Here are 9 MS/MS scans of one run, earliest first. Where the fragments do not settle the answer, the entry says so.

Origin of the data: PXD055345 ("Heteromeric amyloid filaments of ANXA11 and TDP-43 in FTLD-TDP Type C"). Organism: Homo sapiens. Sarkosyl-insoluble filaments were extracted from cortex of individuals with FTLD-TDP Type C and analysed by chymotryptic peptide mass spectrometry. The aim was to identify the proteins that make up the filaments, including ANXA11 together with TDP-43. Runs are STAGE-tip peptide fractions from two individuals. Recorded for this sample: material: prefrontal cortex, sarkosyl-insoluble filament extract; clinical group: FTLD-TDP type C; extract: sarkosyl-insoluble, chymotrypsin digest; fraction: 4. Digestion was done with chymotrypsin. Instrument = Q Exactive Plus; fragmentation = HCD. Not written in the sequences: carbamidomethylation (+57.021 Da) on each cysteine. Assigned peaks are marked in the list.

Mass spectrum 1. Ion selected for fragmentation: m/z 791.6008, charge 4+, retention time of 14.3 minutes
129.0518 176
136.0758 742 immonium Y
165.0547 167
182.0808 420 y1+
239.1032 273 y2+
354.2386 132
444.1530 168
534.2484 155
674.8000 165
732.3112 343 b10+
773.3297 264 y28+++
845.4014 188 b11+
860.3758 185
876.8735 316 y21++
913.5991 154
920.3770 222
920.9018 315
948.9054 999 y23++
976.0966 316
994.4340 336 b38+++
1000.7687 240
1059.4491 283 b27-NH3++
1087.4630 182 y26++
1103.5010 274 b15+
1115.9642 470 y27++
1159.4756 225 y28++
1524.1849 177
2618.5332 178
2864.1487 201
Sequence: GSGGGSKGGSISGGGYGSGGGKHSSGGGSRGGSSSGGGY via the M+1 peak [60%]

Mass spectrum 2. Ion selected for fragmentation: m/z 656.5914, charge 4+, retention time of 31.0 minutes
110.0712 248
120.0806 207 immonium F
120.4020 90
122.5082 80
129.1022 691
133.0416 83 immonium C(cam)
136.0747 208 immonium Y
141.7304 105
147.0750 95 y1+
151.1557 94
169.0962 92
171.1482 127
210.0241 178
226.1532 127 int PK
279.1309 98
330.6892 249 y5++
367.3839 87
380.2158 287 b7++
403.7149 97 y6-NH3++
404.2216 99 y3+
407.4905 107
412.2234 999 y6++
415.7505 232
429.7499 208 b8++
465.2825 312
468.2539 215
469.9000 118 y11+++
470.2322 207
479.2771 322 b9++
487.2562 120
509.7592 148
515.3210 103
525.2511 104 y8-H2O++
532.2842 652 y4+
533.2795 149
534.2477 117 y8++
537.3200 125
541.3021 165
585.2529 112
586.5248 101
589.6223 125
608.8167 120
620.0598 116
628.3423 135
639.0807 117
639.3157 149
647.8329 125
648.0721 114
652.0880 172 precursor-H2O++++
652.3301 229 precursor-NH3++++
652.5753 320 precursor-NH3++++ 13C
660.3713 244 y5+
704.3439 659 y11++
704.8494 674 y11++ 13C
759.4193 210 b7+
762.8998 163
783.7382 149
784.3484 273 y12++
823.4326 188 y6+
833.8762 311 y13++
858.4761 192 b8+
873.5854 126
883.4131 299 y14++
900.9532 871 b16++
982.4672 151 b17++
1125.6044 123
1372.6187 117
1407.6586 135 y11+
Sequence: AGFQRKAVVVCPKDEDYKQRTQ [90%]
PTMs: only the fixed ones
Molecular formula: C113H183N35O35S
Intensity explained: 61%

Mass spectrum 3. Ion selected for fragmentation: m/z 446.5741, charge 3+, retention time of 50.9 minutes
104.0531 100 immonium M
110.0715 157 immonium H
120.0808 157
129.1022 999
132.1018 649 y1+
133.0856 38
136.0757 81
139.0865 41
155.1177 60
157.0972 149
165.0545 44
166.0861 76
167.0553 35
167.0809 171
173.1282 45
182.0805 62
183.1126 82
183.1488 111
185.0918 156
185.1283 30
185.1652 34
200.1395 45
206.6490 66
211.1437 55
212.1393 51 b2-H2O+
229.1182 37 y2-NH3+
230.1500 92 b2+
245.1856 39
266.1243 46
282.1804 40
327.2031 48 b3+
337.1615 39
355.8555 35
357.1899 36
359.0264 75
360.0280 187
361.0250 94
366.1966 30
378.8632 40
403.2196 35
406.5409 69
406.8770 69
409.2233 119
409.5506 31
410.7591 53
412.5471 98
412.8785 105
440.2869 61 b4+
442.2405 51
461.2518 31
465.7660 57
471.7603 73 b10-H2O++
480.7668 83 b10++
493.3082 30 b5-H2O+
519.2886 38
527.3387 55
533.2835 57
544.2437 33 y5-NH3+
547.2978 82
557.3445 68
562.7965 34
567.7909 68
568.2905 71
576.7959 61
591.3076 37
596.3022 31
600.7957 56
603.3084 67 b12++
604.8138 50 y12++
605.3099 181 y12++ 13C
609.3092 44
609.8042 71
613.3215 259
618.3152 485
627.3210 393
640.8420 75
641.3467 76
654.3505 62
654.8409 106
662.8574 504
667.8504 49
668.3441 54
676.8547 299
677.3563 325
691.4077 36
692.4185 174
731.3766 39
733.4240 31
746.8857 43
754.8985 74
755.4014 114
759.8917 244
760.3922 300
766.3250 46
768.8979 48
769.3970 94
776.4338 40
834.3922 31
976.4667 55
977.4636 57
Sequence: KTPIAAGHPSMNL via the M+1 peak [95%]
PTMs: none
Molecular formula: C58H97N17O17S
Intensity explained: 16%

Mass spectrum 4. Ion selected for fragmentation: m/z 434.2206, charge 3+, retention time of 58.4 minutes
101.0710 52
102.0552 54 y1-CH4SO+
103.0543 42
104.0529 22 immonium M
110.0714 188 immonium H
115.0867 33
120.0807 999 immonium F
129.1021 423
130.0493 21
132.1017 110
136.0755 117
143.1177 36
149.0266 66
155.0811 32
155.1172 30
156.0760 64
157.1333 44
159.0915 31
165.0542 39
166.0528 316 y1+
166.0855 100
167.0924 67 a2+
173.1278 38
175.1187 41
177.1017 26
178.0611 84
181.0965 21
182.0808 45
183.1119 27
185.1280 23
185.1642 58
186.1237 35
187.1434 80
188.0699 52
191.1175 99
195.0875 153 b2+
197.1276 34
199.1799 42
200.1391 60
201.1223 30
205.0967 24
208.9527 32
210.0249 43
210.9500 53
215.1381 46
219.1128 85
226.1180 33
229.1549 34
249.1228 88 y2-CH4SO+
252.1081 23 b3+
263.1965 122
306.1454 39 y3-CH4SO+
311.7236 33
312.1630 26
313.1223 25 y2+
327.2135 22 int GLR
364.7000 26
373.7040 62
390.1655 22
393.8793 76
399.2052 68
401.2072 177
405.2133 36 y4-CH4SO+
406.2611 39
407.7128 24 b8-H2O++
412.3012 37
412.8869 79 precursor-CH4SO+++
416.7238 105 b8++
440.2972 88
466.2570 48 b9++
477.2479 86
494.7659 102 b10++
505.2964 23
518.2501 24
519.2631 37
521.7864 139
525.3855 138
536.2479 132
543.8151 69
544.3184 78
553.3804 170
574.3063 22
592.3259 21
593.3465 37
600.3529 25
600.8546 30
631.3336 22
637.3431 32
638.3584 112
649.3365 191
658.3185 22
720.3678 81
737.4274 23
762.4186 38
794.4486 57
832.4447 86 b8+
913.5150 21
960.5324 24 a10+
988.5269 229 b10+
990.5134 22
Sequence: GHGLRPVDVGFM(+15.99) [99%]
PTMs: oxidation on M12
Molecular formula: C57H89N17O16S
Intensity explained: 36%

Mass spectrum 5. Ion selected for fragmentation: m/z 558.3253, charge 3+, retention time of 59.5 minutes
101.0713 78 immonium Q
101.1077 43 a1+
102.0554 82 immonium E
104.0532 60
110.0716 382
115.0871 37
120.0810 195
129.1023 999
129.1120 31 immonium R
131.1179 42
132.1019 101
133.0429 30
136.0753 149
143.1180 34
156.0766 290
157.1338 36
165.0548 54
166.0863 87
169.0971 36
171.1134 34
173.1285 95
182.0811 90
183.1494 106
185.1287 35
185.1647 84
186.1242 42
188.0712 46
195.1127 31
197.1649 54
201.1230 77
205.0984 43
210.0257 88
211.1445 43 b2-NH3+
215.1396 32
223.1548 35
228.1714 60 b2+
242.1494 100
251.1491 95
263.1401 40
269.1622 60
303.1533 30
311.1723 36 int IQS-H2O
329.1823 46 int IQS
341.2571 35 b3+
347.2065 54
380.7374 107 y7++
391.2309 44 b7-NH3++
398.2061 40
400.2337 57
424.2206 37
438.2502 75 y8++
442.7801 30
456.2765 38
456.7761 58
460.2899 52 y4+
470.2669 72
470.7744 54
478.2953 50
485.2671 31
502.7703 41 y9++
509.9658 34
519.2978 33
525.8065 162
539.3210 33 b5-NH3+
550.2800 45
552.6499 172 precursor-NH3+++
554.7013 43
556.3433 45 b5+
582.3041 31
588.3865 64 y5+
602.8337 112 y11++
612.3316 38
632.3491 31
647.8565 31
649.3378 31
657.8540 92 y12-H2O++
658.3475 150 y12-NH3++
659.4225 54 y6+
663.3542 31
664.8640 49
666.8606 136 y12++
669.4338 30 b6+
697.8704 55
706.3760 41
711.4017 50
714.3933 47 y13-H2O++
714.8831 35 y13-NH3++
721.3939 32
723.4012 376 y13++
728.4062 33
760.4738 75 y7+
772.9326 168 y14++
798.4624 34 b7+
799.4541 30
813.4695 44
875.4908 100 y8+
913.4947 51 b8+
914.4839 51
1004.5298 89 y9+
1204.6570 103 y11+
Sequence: KVIQSLEDTAKRSVV [99%]
PTMs: none
Molecular formula: C72H129N21O24
Intensity explained: 35%

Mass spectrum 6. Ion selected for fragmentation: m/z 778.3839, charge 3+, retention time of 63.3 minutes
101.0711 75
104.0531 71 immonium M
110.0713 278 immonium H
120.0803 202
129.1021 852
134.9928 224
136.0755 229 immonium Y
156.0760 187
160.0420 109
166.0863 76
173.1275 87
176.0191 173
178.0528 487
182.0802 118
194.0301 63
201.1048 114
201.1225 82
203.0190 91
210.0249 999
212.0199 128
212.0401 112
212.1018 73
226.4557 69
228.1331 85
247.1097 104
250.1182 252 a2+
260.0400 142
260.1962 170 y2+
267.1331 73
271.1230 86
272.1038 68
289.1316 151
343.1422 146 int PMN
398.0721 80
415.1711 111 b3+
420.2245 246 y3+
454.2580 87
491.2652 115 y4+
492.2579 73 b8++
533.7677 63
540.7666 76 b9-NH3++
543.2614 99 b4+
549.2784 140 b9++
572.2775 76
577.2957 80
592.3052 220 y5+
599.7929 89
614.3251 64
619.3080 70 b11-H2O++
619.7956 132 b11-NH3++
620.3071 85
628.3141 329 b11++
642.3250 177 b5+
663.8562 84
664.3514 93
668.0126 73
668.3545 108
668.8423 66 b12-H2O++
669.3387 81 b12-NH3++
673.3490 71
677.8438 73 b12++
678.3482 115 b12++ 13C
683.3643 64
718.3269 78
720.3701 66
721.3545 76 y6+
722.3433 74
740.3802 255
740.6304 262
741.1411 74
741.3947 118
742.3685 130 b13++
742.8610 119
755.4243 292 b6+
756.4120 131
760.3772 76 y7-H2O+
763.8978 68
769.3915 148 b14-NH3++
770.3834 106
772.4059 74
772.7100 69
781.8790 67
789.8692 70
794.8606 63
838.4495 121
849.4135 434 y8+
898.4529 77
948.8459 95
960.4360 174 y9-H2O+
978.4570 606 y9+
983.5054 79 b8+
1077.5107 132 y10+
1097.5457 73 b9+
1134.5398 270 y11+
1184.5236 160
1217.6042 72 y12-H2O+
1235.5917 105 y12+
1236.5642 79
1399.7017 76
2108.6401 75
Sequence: NYHKVLPMNTGVEAGETACKL via the M+1 peak [99%]
PTMs: only the fixed ones
Molecular formula: C100H162N28O32S2
Intensity explained: 41%

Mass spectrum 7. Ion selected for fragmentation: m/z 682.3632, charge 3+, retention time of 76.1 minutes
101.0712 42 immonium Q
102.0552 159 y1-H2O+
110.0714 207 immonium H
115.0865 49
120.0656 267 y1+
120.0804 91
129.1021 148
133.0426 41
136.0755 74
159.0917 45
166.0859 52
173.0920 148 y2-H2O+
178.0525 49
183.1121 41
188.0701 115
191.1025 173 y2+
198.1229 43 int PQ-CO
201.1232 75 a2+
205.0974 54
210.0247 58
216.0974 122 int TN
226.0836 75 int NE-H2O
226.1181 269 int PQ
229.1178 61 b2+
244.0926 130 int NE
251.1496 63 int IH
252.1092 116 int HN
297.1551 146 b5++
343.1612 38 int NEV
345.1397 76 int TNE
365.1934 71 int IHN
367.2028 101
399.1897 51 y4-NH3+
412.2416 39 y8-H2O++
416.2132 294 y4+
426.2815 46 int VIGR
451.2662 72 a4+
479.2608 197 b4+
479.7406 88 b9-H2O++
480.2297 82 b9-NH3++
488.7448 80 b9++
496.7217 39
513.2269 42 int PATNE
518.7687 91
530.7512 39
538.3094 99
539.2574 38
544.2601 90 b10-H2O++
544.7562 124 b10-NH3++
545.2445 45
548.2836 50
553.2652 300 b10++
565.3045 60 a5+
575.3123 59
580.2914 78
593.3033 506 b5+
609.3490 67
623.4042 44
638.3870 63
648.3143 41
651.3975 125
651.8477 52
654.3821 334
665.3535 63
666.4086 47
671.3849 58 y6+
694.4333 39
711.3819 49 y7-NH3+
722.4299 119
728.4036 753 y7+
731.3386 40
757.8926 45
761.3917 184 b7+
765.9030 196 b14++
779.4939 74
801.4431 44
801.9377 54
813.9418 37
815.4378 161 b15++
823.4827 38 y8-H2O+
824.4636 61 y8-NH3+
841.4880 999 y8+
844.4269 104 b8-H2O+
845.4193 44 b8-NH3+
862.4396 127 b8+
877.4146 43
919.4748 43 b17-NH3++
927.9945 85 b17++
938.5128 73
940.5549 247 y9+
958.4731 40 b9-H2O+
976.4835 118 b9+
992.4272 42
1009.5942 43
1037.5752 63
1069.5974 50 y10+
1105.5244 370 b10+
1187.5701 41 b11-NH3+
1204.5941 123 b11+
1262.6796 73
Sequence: IDIHNPATNEVIGRVPQAT [99%]
PTMs: none
Molecular formula: C88H145N27O29
Intensity explained: 73%

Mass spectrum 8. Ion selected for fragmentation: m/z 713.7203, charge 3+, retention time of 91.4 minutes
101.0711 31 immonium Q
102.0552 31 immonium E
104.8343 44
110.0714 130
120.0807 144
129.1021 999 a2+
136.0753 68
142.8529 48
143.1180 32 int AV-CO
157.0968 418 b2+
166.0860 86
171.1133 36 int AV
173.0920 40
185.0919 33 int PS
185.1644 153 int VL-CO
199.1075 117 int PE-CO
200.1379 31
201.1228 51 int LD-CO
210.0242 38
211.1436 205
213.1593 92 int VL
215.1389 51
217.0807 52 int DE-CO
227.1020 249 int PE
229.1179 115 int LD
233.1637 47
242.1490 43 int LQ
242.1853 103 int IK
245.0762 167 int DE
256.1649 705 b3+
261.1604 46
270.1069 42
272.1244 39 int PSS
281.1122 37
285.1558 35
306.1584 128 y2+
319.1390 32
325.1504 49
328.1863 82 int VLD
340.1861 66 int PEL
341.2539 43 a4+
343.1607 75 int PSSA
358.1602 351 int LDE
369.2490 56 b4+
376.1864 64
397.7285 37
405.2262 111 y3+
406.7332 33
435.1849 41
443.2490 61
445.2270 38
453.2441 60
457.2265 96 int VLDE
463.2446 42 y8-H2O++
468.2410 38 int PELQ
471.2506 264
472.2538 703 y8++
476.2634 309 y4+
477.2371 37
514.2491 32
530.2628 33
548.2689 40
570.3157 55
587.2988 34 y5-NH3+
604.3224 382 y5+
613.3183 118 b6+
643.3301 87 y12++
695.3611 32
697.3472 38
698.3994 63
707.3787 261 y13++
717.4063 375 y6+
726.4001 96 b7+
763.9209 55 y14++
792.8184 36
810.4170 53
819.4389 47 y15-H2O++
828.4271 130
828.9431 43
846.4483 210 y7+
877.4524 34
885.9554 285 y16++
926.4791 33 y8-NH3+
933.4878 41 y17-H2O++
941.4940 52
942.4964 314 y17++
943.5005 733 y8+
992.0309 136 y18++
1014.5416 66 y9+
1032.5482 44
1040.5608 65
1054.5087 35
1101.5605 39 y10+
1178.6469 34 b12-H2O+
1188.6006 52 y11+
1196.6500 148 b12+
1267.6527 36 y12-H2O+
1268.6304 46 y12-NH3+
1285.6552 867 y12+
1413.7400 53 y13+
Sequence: GVVLDEIKPSSAPELQAVRM [99%]
PTMs: none
Molecular formula: C93H159N25O30S
Intensity explained: 80%

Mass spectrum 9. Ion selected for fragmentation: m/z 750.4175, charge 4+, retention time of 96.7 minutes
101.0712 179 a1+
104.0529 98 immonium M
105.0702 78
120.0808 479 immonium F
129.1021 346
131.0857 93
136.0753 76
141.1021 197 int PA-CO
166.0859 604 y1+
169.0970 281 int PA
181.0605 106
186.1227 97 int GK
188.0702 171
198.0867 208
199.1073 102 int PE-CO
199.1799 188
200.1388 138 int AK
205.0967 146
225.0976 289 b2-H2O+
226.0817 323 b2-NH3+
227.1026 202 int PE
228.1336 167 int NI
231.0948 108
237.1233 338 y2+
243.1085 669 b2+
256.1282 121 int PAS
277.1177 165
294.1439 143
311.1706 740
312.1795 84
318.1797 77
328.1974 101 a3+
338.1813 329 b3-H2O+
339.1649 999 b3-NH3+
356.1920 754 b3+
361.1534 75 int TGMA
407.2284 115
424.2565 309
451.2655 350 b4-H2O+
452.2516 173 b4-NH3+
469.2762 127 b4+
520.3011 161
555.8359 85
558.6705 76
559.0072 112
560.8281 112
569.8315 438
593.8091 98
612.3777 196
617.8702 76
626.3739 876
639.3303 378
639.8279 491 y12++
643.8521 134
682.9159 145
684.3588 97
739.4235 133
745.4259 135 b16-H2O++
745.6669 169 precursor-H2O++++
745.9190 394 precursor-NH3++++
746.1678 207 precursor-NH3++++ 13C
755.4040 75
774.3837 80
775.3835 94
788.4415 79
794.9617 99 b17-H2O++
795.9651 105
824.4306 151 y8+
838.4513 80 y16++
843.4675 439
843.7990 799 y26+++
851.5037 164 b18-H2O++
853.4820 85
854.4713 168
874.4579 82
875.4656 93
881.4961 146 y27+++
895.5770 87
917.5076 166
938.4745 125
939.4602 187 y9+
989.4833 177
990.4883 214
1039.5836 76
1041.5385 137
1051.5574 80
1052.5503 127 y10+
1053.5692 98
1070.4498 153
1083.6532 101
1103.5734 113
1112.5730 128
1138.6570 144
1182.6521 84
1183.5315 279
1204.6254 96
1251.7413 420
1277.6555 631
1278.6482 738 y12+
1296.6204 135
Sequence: QNIIPASTGAAKAVGKVIPELN(+0.98)GKLTGMAF via the M+1 peak [80%]; alternatively QNIIPASTGAAKAVGKVIPELNGKLTGMAF via the M+2 peak [10%]